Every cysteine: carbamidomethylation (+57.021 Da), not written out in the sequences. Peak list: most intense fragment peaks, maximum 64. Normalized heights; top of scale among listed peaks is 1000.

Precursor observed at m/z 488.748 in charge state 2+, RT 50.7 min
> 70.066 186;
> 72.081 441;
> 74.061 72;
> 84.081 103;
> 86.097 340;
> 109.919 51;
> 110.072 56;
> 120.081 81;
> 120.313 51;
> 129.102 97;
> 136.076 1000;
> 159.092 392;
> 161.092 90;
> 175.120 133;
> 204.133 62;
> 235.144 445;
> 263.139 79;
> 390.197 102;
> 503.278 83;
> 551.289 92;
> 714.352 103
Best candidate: VYYFGATR, strong, 90%
Mods: none
Formula: C47H65N11O12
Theoretical neutral mass: 975.4814 Da
Matched intensity: 60%
Bonds covered: 3 of 7
Ion assignments: 175.120 = y1 | 551.289 = y5 | 714.352 = y6 | 263.139 = b2 | 235.144 = a2 | 72.081 = Imm-V | 74.061 = Imm-T | 120.081 = Imm-F | 136.076 = Imm-Y

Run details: Species sampled: Microbacterium sp. LEw-1055. The sample: strain: Viu22. Enzymatic digestion was performed using trypsin. Recorded on Q Exactive HF.